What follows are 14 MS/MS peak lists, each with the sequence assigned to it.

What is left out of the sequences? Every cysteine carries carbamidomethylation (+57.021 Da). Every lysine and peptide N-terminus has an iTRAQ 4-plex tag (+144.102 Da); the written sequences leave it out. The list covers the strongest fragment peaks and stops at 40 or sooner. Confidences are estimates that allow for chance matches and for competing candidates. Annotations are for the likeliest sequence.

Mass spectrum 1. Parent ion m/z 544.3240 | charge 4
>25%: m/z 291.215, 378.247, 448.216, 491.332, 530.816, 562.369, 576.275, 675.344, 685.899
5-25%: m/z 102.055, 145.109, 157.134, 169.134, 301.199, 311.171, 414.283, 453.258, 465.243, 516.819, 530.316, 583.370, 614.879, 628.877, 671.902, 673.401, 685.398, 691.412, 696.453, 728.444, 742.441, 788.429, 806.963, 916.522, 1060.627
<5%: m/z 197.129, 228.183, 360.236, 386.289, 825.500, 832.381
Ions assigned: 291.215 = y1; 378.247 = y2; 491.332 = y3; 562.369 = y4; 691.412 = y5; 448.216 = b3; 576.275 = b4; 675.344 = b5; 788.429 = b6; 1060.627 = b7; 530.816 = b7++; 628.877 = b9++; 685.899 = b10++; 742.441 = b11++; 806.963 = b12++; 360.236 = y2-H2O; 673.401 = y5-H2O; 169.134 = int PV-CO; 197.129 = int PV; 311.171 = int PVN; 386.289 = int IK; 583.370 = int KPVN; 102.055 = Imm-E; 145.109 = intact tag
Proposed peptide: STDQVIKPVNLEALSK
Match confidence: 99%
Modified residues: only the fixed ones
Formula: C88[13C]9H168N23[15N]3O29
Calculated mass: 2173.2684 Da
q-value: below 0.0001
From protein: Protein-tyrosine sulfotransferase 2 (Tpst2, O88856)
Precursor neutral mass: 2173.267 Da
Order not fixed by the main ion series: S1-D3, P8-V9

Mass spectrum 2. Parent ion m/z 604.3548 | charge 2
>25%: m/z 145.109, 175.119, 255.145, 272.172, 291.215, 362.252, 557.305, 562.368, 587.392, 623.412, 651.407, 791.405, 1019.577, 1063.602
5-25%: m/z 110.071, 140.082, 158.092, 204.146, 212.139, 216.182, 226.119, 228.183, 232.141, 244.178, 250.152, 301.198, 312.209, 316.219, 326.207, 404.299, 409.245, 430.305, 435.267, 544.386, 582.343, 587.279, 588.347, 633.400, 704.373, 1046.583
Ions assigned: 175.119 = y1; 272.172 = y2; 557.305 = y5; 704.373 = y6; 791.405 = y7; 651.407 = b3; 158.092 = y1-NH3; 255.145 = y2-NH3; 633.400 = b3-H2O; 409.245 = b5-H2O++; 623.412 = a3; 145.109 = intact tag
Proposed peptide: KSFPSTPR
Match confidence: 99%
Modified residues: only the fixed ones
Formula: C49[13C]6H90N14[15N]2O14
Calculated mass: 1206.6964 Da
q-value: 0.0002
From protein: Tektin-5 (Tekt5, G5E8A8)
Precursor neutral mass: 1206.695 Da
Order not fixed by the main ion series: P4-T6

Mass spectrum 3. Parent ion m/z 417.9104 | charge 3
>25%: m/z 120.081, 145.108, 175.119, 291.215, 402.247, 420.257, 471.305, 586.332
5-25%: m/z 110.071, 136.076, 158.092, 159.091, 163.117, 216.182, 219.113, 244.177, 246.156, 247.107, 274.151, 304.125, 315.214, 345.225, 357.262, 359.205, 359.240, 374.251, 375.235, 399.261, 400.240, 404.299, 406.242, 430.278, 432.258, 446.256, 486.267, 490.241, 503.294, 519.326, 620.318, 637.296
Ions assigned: 291.215 = y1; 420.257 = y2; 519.326 = y3; 244.177 = b1; 357.262 = b2; 471.305 = b3; 586.332 = b4; 402.247 = y2-H2O; 216.182 = a1; 120.081 = Imm-F; 145.108 = intact tag
Proposed peptide: VINDFVEK
Match confidence: 99%
Modified residues: only the fixed ones
Formula: C52[13C]6H94N12[15N]2O16
Calculated mass: 1250.7114 Da
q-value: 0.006
Precursor neutral mass: 1250.709 Da
Order not fixed by the main ion series: none

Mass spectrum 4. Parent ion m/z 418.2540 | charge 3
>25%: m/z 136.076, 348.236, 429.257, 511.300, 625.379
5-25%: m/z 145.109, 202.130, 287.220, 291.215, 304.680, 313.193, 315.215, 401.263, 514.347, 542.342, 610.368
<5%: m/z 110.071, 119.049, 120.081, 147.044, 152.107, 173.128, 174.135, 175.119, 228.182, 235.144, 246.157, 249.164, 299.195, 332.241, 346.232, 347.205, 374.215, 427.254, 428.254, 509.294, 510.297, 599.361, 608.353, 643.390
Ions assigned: 291.215 = y1; 348.236 = y2; 511.300 = y3; 610.368 = y4; 202.130 = b1; 315.215 = b2; 429.257 = b3; 542.342 = b4; 643.390 = b5; 347.205 = y5-H2O++; 625.379 = b5-H2O; 174.135 = a1; 287.220 = a2; 401.263 = a3; 514.347 = a4; 428.254 = int NLTV; 136.076 = Imm-Y; 145.109 = intact tag
Proposed peptide: GINLTVYGK
Match confidence: 99%
Modified residues: only the fixed ones
Formula: C52[13C]6H97N13[15N]2O15
Calculated mass: 1251.7431 Da
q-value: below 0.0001
From protein: EF-hand domain-containing protein 1 (Efhc1, Q9D9T8)
Precursor neutral mass: 1251.740 Da
Order not fixed by the main ion series: none

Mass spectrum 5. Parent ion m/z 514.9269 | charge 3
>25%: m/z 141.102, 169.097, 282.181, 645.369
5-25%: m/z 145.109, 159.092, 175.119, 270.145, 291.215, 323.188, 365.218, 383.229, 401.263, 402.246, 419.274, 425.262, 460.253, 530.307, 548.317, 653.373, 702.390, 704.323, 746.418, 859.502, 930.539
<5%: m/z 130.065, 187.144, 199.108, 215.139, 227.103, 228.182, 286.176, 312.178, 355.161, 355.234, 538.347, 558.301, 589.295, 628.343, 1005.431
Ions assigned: 175.119 = y1; 312.178 = y2; 425.262 = y3; 538.347 = y4; 653.373 = y5; 460.253 = b3; 589.295 = b4; 704.323 = b5; 1005.431 = b7; 159.092 = Imm-W; 145.109 = intact tag
Proposed peptide: ISDEDWDIIHR
Match confidence: 90%
Modified residues: only the fixed ones
Formula: C65[13C]3H103N18[15N]O22
Calculated mass: 1541.7596 Da
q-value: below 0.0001
From protein: Peroxisomal multifunctional enzyme type 2 (Hsd17b4, P51660)
Precursor neutral mass: 1541.759 Da
Order not fixed by the main ion series: I1-D3

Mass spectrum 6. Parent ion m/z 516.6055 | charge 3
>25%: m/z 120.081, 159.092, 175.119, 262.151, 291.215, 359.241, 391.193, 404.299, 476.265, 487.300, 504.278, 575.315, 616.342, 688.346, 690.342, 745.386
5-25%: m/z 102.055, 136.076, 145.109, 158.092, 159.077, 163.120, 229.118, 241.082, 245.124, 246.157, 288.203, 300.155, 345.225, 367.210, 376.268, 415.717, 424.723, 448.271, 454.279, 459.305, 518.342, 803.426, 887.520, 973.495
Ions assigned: 175.119 = y1; 262.151 = y2; 391.193 = y3; 504.278 = y4; 575.315 = y5; 690.342 = y6; 803.426 = y7; 246.157 = b1; 359.241 = b2; 487.300 = b3; 616.342 = b4; 745.386 = b5; 973.495 = b7; 158.092 = y1-NH3; 245.124 = y2-NH3; 459.305 = a3; 229.118 = int ID; 300.155 = int IDA; 102.055 = Imm-E; 145.109 = intact tag
Proposed peptide: TLQEEIDALESR
Match confidence: 99%
Modified residues: only the fixed ones
Formula: C62[13C]3H110N17[15N]O25
Calculated mass: 1546.7961 Da
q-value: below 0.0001
From protein: Prefoldin subunit 4 (Pfdn4, Q3UWL8)
Precursor neutral mass: 1546.795 Da
Order not fixed by the main ion series: none

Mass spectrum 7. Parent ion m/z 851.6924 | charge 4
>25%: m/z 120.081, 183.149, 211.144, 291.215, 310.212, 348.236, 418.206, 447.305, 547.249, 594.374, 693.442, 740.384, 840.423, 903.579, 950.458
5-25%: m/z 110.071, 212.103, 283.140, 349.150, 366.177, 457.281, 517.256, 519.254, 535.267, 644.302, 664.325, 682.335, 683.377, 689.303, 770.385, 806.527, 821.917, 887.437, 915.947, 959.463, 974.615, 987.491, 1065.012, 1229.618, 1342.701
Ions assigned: 291.215 = y1; 348.236 = y2; 447.305 = y3; 594.374 = y4; 693.442 = y5; 806.527 = y6; 903.579 = y7; 974.615 = y8; 418.206 = b3; 547.249 = b4; 644.302 = b5; 840.423 = b7; 987.491 = b8; 1229.618 = b10; 1342.701 = b11; 740.384 = b12++; 821.917 = b13++; 887.437 = b14++; 915.947 = b15++; 959.463 = b16++; 1065.012 = b18++; 950.458 = b16-H2O++; 519.254 = a4; 183.149 = int PL-CO; 211.144 = int PL; 212.103 = int PN; 283.140 = int PNA; 310.212 = int PLV; 457.281 = int PVFL; 683.377 = int PPVFLE; 110.071 = Imm-H; 120.081 = Imm-F
Proposed peptide: GSEEPPVFLEIHYMGSPNATEAPLVFVGK
Match confidence: 99%
Modified residues: only the fixed ones
Formula: C151[13C]6H239N35[15N]2O45S
Calculated mass: 3402.7413 Da
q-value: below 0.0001
From protein: Cytosol aminopeptidase (Lap3, Q9CPY7)
Precursor neutral mass: 3402.740 Da
Order not fixed by the main ion series: G1-E3, P6-V7, L9-E10, P17-N18, A19-E21

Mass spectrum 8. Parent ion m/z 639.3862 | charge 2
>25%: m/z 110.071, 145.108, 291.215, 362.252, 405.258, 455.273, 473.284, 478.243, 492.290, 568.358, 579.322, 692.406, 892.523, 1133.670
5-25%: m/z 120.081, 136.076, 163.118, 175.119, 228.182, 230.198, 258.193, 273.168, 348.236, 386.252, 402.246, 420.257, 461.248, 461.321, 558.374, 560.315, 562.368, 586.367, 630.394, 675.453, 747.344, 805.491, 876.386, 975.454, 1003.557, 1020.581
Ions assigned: 291.215 = y1; 348.236 = y2; 405.258 = y3; 492.290 = y4; 579.322 = y5; 692.406 = y6; 805.491 = y7; 892.523 = y8; 1020.581 = y9; 258.193 = b1; 386.252 = b2; 473.284 = b3; 586.367 = b4; 1003.557 = y9-NH3; 455.273 = b3-H2O; 568.358 = b4-H2O; 230.198 = a1; 558.374 = a4; 145.108 = intact tag
Proposed peptide: IQSILSSGGK
Match confidence: 99%
Modified residues: only the fixed ones
Formula: C50[13C]6H100N14[15N]2O17
Calculated mass: 1276.7594 Da
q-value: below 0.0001
From protein: Ganglioside GM2 activator (Gm2a, Q60648)
Precursor neutral mass: 1276.758 Da
Order not fixed by the main ion series: none

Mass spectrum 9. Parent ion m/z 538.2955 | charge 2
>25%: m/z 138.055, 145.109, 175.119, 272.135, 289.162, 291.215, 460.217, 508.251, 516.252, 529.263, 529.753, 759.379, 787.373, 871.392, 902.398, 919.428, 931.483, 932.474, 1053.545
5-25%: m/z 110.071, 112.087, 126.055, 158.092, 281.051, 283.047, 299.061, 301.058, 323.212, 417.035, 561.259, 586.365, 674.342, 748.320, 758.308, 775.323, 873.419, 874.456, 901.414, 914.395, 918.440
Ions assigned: 175.119 = y1; 586.365 = y6; 874.456 = y8; 561.259 = b4; 674.342 = b5; 158.092 = y1-NH3; 112.087 = Imm-R-NH3; 145.109 = intact tag
Proposed peptide: GCQALVAGR
Match confidence: 90%
Modified residues: only the fixed ones
Formula: C41[13C]3H78N15[15N]O13S
Calculated mass: 1074.5726 Da
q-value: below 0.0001
From protein: Serine/threonine-protein kinase MRCK gamma (Cdc42bpg, Q80UW5)
Precursor neutral mass: 1074.576 Da
Order not fixed by the main ion series: C2-Q3, V6-G8

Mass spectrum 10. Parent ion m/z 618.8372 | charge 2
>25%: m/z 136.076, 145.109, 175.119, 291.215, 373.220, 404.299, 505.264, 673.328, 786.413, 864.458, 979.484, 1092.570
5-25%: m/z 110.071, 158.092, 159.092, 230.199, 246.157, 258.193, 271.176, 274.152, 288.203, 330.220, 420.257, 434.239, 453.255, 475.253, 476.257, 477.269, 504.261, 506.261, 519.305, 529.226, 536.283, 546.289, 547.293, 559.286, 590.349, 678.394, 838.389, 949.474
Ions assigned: 175.119 = y1; 288.203 = y2; 678.394 = y5; 864.458 = y7; 979.484 = y8; 258.193 = b1; 373.220 = b2; 559.286 = b4; 673.328 = b5; 786.413 = b6; 949.474 = b7; 158.092 = y1-NH3; 271.176 = y2-NH3; 434.239 = y3-NH3; 230.199 = a1; 136.076 = Imm-Y; 145.109 = intact tag
Proposed peptide: LDGENIYIR
Match confidence: 99%
Modified residues: only the fixed ones
Formula: C52[13C]3H89N14[15N]O17
Calculated mass: 1235.6632 Da
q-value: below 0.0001
From protein: Protein 4.1 (Epb41, P48193)
Precursor neutral mass: 1235.660 Da
Order not fixed by the main ion series: G3-E4

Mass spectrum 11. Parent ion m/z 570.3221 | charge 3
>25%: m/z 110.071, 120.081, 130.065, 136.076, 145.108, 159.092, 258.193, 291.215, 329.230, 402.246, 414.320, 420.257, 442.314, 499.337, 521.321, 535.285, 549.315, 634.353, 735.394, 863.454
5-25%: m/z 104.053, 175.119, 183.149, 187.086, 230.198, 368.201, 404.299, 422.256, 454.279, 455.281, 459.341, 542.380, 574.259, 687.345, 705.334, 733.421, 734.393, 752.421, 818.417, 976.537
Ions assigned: 291.215 = y1; 420.257 = y2; 535.285 = y3; 634.353 = y4; 733.421 = y5; 258.193 = b1; 402.246 = b3; 549.315 = b4; 735.394 = b5; 863.454 = b6; 976.537 = b7; 230.198 = a1; 521.321 = a4; 120.081 = Imm-F; 159.092 = Imm-W; 145.108 = intact tag
Proposed peptide: LSGFWQLVVDEK
Match confidence: 99%
Modified residues: only the fixed ones
Formula: C75[13C]6H125N17[15N]2O21
Calculated mass: 1707.9439 Da
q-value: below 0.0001
From protein: Stalled ribosome sensor GCN1 (Gcn1, E9PVA8)
Precursor neutral mass: 1707.944 Da
Order not fixed by the main ion series: S2-G3

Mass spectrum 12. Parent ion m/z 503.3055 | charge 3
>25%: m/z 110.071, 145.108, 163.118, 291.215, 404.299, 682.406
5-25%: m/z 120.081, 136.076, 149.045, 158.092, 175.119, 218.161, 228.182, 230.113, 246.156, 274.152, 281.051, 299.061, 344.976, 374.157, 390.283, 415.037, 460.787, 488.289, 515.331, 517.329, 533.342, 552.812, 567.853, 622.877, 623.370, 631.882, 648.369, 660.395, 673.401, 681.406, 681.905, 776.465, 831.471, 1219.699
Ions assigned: 291.215 = y1; 404.299 = y2; 533.342 = y3; 648.369 = y4; 460.787 = y5++; 517.329 = y6++; 567.853 = y7++; 631.882 = y8++; 246.156 = b1; 488.289 = b6++; 552.812 = b7++; 515.331 = y3-H2O; 622.877 = y8-H2O++; 623.370 = y8-NH3++; 218.161 = a1; 230.113 = int QT; 145.108 = intact tag
Proposed peptide: TQTLKDELK
Match confidence: 99%
Modified residues: only the fixed ones
Formula: C58[13C]9H118N15[15N]3O20
Calculated mass: 1506.8983 Da
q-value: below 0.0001
From protein: Prostaglandin-H2 D-isomerase (Ptgds, O09114)
Precursor neutral mass: 1506.895 Da
Order not fixed by the main ion series: none

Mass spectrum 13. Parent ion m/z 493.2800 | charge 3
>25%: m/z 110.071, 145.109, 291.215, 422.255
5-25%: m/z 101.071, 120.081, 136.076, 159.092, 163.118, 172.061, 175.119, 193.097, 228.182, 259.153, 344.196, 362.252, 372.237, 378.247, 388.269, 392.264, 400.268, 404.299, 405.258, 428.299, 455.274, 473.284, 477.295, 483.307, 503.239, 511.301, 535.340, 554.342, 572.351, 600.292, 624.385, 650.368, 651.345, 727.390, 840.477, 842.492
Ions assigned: 291.215 = y1; 422.255 = y2; 535.340 = y3; 650.368 = y4; 259.153 = b1; 372.237 = b2; 473.284 = b3; 572.351 = b4; 455.274 = b3-H2O; 554.342 = b4-H2O; 101.071 = Imm-Q; 145.109 = intact tag
Proposed peptide: NLTVQQDIMK
Match confidence: 99%
Modified residues: only the fixed ones
Formula: C58[13C]6H112N16[15N]2O19S
Calculated mass: 1476.8214 Da
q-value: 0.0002
From protein: Hydroxyacylglutathione hydrolase, mitochondrial (Hagh, Q99KB8)
Precursor neutral mass: 1476.818 Da
Order not fixed by the main ion series: none

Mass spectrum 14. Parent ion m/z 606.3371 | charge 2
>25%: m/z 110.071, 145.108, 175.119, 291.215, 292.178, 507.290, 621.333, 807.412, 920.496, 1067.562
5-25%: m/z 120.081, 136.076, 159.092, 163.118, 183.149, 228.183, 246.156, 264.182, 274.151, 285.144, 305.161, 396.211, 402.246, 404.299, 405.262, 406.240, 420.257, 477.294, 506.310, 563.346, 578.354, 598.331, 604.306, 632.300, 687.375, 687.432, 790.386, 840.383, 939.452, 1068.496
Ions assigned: 291.215 = y1; 420.257 = y2; 507.290 = y3; 621.333 = y4; 807.412 = y5; 920.496 = y6; 292.178 = b1; 405.262 = b2; 402.246 = y2-H2O; 604.306 = y4-NH3; 790.386 = y5-NH3; 687.375 = b4-H2O; 264.182 = a1; 563.346 = a3; 120.081 = Imm-F; 159.092 = Imm-W; 145.108 = intact tag
Proposed peptide: FIWNSEK
Match confidence: 99%
Modified residues: only the fixed ones
Formula: C52[13C]6H86N12[15N]2O14
Calculated mass: 1210.6590 Da
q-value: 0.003
From protein: Sodium/potassium-transporting ATPase subunit beta-1 (Atp1b1, P14094)
Precursor neutral mass: 1210.660 Da
Order not fixed by the main ion series: none

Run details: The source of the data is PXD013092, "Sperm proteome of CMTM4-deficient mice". The origin of the sample is Mus musculus. Recorded for this sample: material: sperm; itraq mix: Cmtm4 knockout and wild type. Peptides were generated by digestion with trypsin. Recorded on Q Exactive.